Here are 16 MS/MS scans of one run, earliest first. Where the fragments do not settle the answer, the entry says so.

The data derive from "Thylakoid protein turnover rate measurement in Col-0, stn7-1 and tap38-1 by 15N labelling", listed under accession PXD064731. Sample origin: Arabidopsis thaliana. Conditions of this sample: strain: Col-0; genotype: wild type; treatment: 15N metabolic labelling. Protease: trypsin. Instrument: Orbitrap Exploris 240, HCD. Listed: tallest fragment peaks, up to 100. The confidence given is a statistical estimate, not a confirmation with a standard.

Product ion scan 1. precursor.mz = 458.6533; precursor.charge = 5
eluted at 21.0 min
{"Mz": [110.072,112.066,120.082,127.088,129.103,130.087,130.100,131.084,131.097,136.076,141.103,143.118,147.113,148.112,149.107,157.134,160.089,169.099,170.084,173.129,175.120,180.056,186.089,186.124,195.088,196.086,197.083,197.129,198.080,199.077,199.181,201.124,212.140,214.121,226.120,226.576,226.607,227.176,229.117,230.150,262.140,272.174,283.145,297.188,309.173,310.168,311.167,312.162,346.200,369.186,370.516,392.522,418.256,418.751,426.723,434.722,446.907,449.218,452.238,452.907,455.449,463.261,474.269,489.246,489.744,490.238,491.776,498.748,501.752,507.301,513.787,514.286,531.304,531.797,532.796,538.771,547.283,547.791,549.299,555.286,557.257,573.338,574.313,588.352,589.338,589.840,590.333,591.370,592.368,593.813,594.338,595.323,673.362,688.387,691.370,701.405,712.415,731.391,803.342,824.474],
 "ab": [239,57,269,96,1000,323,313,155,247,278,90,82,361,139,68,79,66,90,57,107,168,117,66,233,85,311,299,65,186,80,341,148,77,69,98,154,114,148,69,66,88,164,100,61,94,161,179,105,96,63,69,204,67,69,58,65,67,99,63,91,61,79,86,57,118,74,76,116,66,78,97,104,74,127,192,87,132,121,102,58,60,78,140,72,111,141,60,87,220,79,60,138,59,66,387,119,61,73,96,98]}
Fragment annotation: y1 at 147.11, y2 at 262.14, y5 at 595.32, y7 at 824.47, y8²⁺ at 463.26, y8³⁺ at 309.17, y9²⁺ at 513.79, y10²⁺ at 549.30, b5 at 588.35, b9²⁺ at 547.28, y1-H2O at 129.10, y1-NH3 at 130.09, y11-H2O²⁺ at 589.84, y11-NH3²⁺ at 590.33, b4-NH3 at 474.27, b9-NH3²⁺ at 538.77, int PHVD at 449.22, imm. H at 110.07, imm. F at 120.08, imm. Y at 136.08, y9²⁺ isotope at 514.29
Call: KFSKPYVDQVATTTKPHVDK
Probability correct: 90%
Bond coverage: 9 of 19

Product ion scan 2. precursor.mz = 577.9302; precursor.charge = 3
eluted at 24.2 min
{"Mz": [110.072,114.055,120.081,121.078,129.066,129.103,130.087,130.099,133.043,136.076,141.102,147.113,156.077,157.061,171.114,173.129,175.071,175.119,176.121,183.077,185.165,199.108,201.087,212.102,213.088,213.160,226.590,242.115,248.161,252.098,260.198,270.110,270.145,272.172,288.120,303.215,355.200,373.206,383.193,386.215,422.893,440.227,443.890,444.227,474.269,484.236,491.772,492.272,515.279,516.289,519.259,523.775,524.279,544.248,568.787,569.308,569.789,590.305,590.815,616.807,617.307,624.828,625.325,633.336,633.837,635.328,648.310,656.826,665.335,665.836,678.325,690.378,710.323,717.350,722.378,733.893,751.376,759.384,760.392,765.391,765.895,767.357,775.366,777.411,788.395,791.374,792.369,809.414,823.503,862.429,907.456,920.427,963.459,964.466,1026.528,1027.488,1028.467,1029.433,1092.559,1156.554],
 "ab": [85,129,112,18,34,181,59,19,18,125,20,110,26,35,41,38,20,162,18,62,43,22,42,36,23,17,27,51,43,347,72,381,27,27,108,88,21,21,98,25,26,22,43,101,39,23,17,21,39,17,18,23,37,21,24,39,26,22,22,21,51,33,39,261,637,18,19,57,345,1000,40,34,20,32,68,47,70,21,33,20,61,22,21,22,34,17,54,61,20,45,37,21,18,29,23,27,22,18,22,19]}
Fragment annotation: y1 at 147.11, y2 at 260.20, y8 at 862.43, y13²⁺ at 710.32, y15³⁺ at 544.25, b2 at 199.11, y1-H2O at 129.10, y1-NH3 at 130.09, a2 at 171.11, imm. H at 110.07
Call: TPNMSAMHSDTSPDLK
Probability correct: 90%
Bond coverage: 6 of 15

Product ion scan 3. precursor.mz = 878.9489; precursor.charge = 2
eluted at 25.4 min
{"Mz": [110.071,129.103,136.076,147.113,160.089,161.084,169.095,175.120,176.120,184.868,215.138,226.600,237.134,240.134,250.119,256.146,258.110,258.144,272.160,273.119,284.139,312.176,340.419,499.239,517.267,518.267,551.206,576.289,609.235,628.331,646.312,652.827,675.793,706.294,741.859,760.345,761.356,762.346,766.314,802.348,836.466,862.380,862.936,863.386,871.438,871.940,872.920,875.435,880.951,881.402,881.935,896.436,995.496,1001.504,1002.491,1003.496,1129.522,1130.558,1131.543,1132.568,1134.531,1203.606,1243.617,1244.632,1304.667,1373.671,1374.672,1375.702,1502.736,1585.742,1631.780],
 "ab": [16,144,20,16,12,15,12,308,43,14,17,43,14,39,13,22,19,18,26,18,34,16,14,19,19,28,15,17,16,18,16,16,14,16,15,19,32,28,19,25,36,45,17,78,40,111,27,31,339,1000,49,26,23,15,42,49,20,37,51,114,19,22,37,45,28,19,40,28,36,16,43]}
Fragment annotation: y1 at 175.12, y4 at 517.27, y5 at 646.31, y6 at 760.35, y8 at 1001.50, b2 at 258.14, b5 at 628.33, y2-NH3 at 273.12, y12-NH3²⁺ at 741.86, b2-H2O at 240.13
Call: KEQEIQQLNENLDR
Probability correct: 90%
Bond coverage: 7 of 13

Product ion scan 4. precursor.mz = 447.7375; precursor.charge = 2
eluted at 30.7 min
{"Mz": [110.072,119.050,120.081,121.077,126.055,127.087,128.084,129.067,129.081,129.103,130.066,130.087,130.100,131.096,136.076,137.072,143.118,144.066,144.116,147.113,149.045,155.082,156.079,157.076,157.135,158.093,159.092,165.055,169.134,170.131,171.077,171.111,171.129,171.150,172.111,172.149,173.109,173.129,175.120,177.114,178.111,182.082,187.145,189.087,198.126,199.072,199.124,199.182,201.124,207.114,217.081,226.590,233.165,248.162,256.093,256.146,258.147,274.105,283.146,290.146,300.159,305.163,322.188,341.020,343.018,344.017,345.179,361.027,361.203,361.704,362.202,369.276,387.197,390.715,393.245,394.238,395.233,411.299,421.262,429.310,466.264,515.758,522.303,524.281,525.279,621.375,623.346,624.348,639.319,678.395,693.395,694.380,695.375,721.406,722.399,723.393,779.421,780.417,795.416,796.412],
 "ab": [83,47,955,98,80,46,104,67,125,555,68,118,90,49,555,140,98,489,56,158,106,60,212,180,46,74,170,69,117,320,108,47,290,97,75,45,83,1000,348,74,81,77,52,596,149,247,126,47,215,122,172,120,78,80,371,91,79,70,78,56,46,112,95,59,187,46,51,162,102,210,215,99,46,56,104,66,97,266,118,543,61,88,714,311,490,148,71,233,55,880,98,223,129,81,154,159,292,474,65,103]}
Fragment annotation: y1 at 175.12, y2 at 322.19, y3 at 421.26, y4 at 522.30, y5 at 621.38, y6 at 678.40, b2 at 217.08, b3 at 274.11, y1-NH3 at 158.09, y2-NH3 at 305.16, b2-H2O at 199.07, b3-H2O at 256.09, a2 at 189.09, int TGV at 258.15, imm. F at 120.08
Call: DTGVTVFR
Probability correct: 99%
Bond coverage: 6 of 7

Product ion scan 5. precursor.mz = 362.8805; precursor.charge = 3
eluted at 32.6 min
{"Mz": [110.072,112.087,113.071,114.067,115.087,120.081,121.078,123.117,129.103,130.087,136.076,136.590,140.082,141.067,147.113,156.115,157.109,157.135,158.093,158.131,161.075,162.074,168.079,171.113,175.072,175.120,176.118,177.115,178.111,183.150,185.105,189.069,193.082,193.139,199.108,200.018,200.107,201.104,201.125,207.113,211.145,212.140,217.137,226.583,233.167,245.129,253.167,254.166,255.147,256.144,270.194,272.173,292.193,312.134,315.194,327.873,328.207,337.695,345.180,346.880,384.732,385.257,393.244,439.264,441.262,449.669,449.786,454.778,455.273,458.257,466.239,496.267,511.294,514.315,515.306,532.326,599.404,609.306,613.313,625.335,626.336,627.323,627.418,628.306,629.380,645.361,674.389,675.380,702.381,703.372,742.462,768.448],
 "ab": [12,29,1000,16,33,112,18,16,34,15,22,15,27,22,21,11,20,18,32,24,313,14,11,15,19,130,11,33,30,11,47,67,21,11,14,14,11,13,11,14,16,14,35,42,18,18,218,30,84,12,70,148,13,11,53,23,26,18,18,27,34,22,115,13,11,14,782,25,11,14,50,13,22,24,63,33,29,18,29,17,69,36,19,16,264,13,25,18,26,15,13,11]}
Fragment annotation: y1 at 175.12, y2 at 272.17, y2²⁺ at 136.59, y3 at 385.26, y4 at 532.33, y5 at 629.38, y5²⁺ at 315.19, y6²⁺ at 393.24, y7²⁺ at 449.79, y8²⁺ at 515.31, b2 at 189.07, b4 at 458.26, b6 at 702.38, y1-H2O at 157.11, y1-NH3 at 158.09, y2-NH3 at 255.15, y4-H2O at 514.32, y6-NH3 at 768.45, y6-NH3²⁺ at 384.73, a2 at 161.08, int LP-CO at 183.15, int LP at 211.15, int PF-CO at 217.14, int PF at 245.13, int IR at 270.19, imm. R-NH3 at 112.09, imm. F at 120.08
Call: GMIRPFLPR
Probability correct: 99%
Bond coverage: 8 of 8

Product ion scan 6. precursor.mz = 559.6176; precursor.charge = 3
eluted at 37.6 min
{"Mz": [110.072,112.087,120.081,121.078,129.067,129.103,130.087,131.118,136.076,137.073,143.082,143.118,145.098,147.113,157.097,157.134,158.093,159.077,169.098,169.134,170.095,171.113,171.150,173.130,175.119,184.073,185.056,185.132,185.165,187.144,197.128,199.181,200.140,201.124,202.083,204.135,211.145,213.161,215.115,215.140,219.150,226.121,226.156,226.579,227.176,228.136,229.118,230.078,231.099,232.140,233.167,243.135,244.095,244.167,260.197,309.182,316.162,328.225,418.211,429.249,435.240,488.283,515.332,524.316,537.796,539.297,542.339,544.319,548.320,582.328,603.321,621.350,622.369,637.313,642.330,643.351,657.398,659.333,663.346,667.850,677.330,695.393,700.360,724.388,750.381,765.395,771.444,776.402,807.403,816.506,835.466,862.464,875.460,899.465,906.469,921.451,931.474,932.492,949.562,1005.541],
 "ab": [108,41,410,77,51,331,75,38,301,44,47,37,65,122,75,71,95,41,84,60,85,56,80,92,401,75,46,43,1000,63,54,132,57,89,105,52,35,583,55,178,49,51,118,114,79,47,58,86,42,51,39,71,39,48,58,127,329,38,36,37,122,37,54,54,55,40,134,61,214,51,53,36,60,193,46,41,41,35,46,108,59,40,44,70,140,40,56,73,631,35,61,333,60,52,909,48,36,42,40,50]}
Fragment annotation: y1 at 175.12, y5 at 637.31, y6 at 765.40, y7 at 862.46, y8²⁺ at 488.28, y10²⁺ at 603.32, y11²⁺ at 667.85, y12²⁺ at 724.39, b2 at 230.08, y1-NH3 at 158.09, y11-NH3²⁺ at 659.33, a2 at 202.08, imm. R-NH3 at 112.09, imm. Y at 136.08
Call: NDLEETLPKPYMAR
Probability correct: 99%
Bond coverage: 8 of 13
Looks chimeric with: LVVGSDLPYR (2+, m/z 559.82): b2 at 213.16, y3 at 435.24, y4 at 548.32, y5 at 663.35, y6 at 750.38, y7 at 807.40, y8 at 906.47, y9 at 1005.54

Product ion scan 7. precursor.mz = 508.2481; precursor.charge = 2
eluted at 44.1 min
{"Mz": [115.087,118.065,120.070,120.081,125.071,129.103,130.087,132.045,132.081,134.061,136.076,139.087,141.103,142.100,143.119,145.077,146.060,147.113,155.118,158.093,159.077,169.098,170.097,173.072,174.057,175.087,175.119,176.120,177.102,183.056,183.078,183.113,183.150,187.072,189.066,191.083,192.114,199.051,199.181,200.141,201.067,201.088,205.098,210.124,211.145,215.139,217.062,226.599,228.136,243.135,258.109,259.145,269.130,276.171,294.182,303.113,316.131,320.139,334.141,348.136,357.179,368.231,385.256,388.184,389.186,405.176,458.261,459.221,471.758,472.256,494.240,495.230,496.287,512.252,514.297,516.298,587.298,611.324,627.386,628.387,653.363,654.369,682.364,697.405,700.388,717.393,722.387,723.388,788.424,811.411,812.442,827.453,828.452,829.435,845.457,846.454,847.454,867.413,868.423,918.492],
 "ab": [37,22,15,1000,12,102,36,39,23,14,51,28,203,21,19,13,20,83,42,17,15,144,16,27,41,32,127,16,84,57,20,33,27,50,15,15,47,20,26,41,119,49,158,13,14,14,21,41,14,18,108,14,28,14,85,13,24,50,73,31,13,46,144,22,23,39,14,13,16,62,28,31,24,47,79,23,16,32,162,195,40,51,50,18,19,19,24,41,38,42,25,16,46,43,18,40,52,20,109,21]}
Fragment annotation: y1 at 147.11, y5 at 682.36, y6 at 811.41, y7 at 868.42, b2 at 205.10, b3 at 334.14, y1-H2O at 129.10, y1-NH3 at 130.09, y4-H2O²⁺ at 259.15, b3-H2O at 316.13, a2 at 177.10, int MEK at 389.19, imm. F at 120.08
Call: FGEFMEKK
Probability correct: 85%
Bond coverage: 4 of 7

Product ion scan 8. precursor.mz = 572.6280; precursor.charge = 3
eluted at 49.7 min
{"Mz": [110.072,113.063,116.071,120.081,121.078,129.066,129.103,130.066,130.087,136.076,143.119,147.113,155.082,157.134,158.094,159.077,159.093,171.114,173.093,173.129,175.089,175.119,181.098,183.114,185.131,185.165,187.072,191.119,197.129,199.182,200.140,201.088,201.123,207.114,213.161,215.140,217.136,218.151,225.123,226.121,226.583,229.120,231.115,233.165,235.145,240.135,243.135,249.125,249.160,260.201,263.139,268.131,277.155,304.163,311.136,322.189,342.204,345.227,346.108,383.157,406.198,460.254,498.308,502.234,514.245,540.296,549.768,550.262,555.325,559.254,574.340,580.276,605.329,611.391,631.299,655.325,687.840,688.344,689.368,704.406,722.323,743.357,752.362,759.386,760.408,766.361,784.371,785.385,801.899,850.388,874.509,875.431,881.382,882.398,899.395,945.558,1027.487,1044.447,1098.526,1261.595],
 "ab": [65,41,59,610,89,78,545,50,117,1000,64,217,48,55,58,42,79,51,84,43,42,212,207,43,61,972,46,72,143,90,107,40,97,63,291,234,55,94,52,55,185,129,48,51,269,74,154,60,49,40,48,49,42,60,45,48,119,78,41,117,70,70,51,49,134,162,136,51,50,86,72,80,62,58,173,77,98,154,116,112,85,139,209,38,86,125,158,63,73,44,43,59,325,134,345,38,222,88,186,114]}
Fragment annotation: y1 at 175.12, y2 at 322.19, y4 at 540.30, y5 at 655.33, y6 at 784.37, y7 at 899.40, y8 at 1027.49, y8²⁺ at 514.25, y9 at 1098.53, y9²⁺ at 549.77, y10 at 1261.60, y10²⁺ at 631.30, y11²⁺ at 687.84, y12²⁺ at 752.36, y13²⁺ at 801.90, b2 at 213.16, b3 at 342.20, y1-NH3 at 158.09, y6-H2O at 766.36, y7-H2O at 881.38, y12-H2O²⁺ at 743.36, a2 at 185.17, int DA-CO at 159.08, int DA at 187.07, int AK at 200.14, int VE-CO at 201.12, int EL-CO at 215.14, int EL-H2O at 225.12, int VE at 229.12, int EL at 243.14, int LY-CO at 249.16, int LY at 277.16, int ELY at 406.20, imm. F at 120.08, imm. Y at 136.08, y11²⁺ isotope at 688.34
Call: LVELYAKDEDAFFR
Probability correct: 99%
Bond coverage: 12 of 13

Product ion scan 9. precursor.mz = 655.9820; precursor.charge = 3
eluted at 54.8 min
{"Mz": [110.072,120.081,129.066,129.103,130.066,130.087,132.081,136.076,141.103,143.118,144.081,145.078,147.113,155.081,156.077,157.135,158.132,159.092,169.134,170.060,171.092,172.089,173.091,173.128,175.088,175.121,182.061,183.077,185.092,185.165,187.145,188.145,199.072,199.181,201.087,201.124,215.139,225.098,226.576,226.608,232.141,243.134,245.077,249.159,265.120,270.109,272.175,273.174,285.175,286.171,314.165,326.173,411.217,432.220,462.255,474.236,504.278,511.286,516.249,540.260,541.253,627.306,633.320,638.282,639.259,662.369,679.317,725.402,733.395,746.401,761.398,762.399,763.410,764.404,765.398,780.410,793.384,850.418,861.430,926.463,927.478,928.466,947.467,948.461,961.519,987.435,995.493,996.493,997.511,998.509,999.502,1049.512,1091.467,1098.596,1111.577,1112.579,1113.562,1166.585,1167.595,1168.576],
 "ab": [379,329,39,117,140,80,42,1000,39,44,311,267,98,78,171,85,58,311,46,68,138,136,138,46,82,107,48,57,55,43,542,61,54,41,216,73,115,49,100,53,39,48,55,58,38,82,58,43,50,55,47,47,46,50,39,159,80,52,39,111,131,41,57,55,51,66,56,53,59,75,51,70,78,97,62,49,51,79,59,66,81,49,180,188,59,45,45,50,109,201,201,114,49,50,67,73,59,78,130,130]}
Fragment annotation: y1 at 147.11, y4 at 462.26, y6 at 662.37, y7 at 733.40, y9 at 961.52, y15²⁺ at 861.43, b2 at 245.08, y1-H2O at 129.10, y1-NH3 at 130.09, b8-H2O at 987.44, imm. H at 110.07, imm. Y at 136.08
Call: EDYTVM[+15.9949]HLDLASLESVK
Probability correct: 90%
Bond coverage: 6 of 16

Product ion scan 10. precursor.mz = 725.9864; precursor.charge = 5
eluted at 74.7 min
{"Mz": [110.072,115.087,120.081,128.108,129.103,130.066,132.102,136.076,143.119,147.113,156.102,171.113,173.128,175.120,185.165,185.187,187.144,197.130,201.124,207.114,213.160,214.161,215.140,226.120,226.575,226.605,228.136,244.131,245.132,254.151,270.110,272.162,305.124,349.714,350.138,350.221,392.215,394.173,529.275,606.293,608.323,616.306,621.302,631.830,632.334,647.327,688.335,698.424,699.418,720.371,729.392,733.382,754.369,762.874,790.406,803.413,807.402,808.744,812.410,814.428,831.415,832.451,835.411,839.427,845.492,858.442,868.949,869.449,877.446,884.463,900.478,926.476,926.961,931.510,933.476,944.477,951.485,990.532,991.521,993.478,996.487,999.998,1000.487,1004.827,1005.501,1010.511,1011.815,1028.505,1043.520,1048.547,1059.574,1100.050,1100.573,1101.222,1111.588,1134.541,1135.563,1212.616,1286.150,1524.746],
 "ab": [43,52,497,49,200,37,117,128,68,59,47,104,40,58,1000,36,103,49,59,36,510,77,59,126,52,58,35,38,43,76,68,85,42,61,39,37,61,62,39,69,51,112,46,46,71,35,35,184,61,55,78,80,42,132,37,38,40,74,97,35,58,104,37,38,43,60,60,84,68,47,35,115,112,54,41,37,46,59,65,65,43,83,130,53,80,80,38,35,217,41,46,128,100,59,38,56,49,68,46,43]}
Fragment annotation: y1 at 147.11, y4 at 392.22, y5 at 529.28, y6 at 616.31, y7 at 729.39, y8 at 858.44, y9 at 1005.50, y10 at 1134.54, y11²⁺ at 631.83, y13 at 1524.75, y13²⁺ at 762.87, y14²⁺ at 812.41, y15²⁺ at 868.95, y16²⁺ at 926.48, y17²⁺ at 1000.00, y18²⁺ at 1043.52, y19²⁺ at 1100.05, y21²⁺ at 1212.62, y21³⁺ at 808.74, y22²⁺ at 1286.15, y23³⁺ at 900.48, y26³⁺ at 1010.51, b2 at 213.16, y1-H2O at 129.10, y13-NH3²⁺ at 754.37, y14-H2O²⁺ at 803.41, a2 at 185.17, int IG-CO at 143.12, int IG at 171.11, int LS-CO at 173.13, int TL-CO at 187.14, int TL-H2O at 197.13, int LS at 201.12, int TL at 215.14, int PQ at 226.12, int DK at 244.13, int FP at 245.13, int IGT-H2O at 254.15, int IGT at 272.16, int SFD at 350.14, int PQISFD at 688.34, imm. H at 110.07, imm. F at 120.08, y11²⁺ isotope at 632.33, y15²⁺ isotope at 869.45
Call: LVIGTLSQDKFPQISFDLVFDKEFELSHSGTK
Probability correct: 99%
Bond coverage: 21 of 31

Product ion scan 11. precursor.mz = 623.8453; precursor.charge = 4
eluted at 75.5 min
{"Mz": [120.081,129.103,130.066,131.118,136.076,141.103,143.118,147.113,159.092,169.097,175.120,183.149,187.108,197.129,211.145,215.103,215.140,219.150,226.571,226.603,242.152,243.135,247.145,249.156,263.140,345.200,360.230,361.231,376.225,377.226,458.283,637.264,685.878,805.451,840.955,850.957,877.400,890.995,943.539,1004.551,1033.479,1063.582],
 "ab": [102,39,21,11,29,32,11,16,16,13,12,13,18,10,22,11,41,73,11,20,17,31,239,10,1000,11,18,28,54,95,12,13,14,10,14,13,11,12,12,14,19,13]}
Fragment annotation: y1 at 175.12, y8 at 877.40, b8 at 805.45, imm. F at 120.08
Call: VVIEHGAVPIFVQLLASQSDDVR
Probability correct: 60%
Could also be: LELQEVVDFLKNPDKYTALGAK with an M+1 precursor (10%)

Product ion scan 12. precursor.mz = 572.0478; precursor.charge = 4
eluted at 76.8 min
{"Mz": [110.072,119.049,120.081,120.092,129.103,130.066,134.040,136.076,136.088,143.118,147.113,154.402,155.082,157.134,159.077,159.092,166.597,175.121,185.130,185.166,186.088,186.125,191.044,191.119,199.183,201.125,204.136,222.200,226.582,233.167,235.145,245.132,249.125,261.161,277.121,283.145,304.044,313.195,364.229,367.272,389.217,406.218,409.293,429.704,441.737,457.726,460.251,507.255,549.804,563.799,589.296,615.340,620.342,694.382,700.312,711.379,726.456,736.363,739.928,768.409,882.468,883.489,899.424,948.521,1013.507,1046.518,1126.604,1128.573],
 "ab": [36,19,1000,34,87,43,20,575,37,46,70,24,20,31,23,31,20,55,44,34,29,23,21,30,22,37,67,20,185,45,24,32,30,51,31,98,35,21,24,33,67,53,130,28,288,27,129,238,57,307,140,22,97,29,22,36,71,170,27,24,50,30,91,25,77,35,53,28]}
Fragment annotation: y1 at 147.11, y2 at 204.14, y3²⁺ at 166.60, y4 at 389.22, y5 at 460.25, y6 at 589.30, y7 at 736.36, y8 at 899.42, b7²⁺ at 406.22, b8 at 882.47, b8²⁺ at 441.74, b9 at 1013.51, b9²⁺ at 507.26, b10 at 1126.60, b10²⁺ at 563.80, b11²⁺ at 620.34, y1-H2O at 129.10, y2-H2O at 186.13, int LA-CO at 157.13, int LA at 185.13, int GQ at 186.09, int IF-CO at 233.17, int ML at 245.13, int FE-CO at 249.13, int IF at 261.16, int FE at 277.12, imm. H at 110.07, imm. F at 120.08, imm. Y at 136.08
Call: HSRLAM[+15.9949]VAMLIFYFEAGQGK
Probability correct: 99%
Bond coverage: 13 of 19

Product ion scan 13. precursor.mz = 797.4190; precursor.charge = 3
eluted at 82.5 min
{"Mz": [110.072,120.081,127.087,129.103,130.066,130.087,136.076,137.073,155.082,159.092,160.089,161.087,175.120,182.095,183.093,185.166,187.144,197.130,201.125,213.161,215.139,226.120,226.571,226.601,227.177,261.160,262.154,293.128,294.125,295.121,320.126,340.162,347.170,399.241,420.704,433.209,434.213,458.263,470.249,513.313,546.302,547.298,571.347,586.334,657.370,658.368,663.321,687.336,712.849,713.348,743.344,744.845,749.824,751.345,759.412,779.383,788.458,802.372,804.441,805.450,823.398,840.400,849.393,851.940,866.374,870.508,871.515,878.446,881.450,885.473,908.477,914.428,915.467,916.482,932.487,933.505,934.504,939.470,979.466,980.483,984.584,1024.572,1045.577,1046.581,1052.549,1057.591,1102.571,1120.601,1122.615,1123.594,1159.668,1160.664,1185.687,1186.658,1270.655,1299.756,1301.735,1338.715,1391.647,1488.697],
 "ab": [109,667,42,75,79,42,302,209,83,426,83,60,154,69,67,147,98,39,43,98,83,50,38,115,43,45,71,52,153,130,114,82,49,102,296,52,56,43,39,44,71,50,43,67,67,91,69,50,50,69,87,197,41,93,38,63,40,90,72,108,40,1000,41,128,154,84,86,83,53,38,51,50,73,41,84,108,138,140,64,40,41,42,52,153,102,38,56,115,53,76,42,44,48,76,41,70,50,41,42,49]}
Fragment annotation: y1 at 175.12, y2 at 262.15, y4 at 470.25, y7 at 743.34, y8 at 840.40, y8²⁺ at 420.70, y9 at 939.47, y10 at 1052.55, y11 at 1123.59, y12 at 1270.66, b2 at 215.14, b5 at 458.26, b6 at 571.35, b7 at 658.37, b11 at 1120.60, b13 at 1338.72, b2-H2O at 197.13, b11-H2O at 1102.57, a2 at 187.14, imm. H at 110.07, imm. F at 120.08
Call: LTGSVLSSFLDFALVPGSEAHSR
Probability correct: 99%
Bond coverage: 13 of 22

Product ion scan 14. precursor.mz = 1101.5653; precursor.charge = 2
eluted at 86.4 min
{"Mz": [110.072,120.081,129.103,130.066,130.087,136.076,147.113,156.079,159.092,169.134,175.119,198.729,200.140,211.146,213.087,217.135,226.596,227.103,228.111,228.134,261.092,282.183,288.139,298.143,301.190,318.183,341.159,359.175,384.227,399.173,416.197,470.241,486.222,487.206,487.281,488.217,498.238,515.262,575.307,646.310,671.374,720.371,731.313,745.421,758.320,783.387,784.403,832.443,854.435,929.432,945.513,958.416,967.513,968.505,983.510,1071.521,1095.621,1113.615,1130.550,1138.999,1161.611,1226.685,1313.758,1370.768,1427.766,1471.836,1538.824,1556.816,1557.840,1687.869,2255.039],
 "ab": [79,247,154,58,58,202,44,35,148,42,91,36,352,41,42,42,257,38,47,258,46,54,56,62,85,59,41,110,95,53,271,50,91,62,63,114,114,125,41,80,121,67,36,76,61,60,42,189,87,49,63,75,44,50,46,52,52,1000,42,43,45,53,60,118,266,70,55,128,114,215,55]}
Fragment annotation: y1 at 147.11, y5 at 575.31, y7 at 745.42, y8 at 832.44, y9 at 945.51, y11 at 1113.62, y12 at 1226.69, y14 at 1370.77, y15 at 1427.77, y16 at 1556.82, y17 at 1687.87, b2 at 228.13, b3 at 359.18, b4 at 416.20, b5 at 515.26, b6 at 646.31, y1-H2O at 129.10, y1-NH3 at 130.09, y6-NH3 at 671.37, y11-H2O at 1095.62, y16-H2O at 1538.82, b3-H2O at 341.16, b4-NH3 at 399.17, b5-NH3 at 498.24, b7-NH3 at 758.32, b10-H2O at 958.42, a2 at 200.14, int IP at 211.15, int ME at 261.09, int IPA at 282.18, int MGV at 288.14
Call: NLMGVMEGGSIPALSGLEDALK
Probability correct: 99%
Bond coverage: 14 of 21

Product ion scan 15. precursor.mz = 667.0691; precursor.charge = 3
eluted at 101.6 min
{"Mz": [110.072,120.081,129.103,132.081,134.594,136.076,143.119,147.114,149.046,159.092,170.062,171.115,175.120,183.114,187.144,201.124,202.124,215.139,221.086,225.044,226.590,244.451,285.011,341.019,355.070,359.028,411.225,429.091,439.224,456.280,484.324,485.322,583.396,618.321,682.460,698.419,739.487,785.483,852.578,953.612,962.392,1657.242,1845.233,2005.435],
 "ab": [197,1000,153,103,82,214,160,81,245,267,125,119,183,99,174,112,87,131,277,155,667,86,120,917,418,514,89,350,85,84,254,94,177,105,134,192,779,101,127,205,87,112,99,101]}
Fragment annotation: y1 at 175.12, y4 at 484.32, y5 at 583.40, y6 at 682.46, y7 at 739.49, y8 at 852.58, y9 at 953.61, b2 at 171.12, a2 at 143.12, imm. F at 120.08
Call: VASGLFC[+57.0215]VLVTLGVVPVIR
Probability correct: 90%
Bond coverage: 8 of 18

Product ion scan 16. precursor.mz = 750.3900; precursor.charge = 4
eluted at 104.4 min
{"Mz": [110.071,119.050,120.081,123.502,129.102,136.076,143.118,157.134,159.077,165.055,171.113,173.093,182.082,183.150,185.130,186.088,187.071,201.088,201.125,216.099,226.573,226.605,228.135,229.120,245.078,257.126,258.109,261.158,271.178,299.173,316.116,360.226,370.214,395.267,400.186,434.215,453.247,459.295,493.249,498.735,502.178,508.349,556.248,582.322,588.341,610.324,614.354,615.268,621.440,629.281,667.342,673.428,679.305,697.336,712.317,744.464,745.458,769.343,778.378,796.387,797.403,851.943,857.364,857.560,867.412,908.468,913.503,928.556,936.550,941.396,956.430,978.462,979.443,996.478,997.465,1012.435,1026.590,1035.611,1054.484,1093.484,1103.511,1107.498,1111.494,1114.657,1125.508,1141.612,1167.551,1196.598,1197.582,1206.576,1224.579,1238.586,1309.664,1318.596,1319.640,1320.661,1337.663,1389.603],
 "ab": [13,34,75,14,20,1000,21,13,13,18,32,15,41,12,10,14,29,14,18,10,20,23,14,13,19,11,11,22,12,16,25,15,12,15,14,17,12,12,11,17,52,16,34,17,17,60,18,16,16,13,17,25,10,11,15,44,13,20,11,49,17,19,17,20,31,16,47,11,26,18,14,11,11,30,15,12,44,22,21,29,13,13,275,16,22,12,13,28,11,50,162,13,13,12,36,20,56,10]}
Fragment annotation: y1 at 182.08, y4 at 629.28, y6 at 857.36, y7 at 956.43, y8 at 1103.51, y10 at 1318.60, b6 at 614.35, b9 at 913.50, b10 at 1026.59, y18-NH3²⁺ at 978.46, int GGA at 186.09, int LGG at 228.14, int LGGA at 299.17, imm. H at 110.07, imm. F at 120.08, imm. Y at 136.08
Call: GKDTIVIDAILGGALATASQFVNNHYFY
Probability correct: 90%
Bond coverage: 9 of 27